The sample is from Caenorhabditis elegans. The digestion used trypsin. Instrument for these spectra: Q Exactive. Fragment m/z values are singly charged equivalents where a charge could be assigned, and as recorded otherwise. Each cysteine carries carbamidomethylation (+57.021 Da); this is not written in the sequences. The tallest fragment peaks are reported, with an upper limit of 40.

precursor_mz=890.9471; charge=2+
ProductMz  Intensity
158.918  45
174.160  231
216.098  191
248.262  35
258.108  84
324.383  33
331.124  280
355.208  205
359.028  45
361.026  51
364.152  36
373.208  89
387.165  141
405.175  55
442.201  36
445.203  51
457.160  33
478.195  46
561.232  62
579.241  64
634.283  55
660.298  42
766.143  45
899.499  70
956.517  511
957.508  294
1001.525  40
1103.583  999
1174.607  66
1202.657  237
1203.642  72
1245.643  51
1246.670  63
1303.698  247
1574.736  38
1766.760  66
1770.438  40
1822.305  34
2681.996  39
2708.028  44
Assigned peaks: 216.10 (b2), 331.12 (b3), 355.21 (y3), 364.15 (int DFT), 478.20 (b4), 561.23 (b5-H2O), 579.24 (b5), 660.30 (b6-H2O), 899.50 (y9), 956.52 (y10), 1103.58 (y11), 1202.66 (y12), 1303.70 (y13)
Best match: SQDFTVFGGSLSSIHAK
Probability correct: 99%
Formula: C79H121N21O26 | Calculated monoisotopic mass: 1779.8792 Da | Error: +0.3 ppm | Bonds covered: 8 of 16 | Organism: Caenorhabditis elegans | Order not fixed by the main ion series: S1-Q2, G9-I14, H15-K17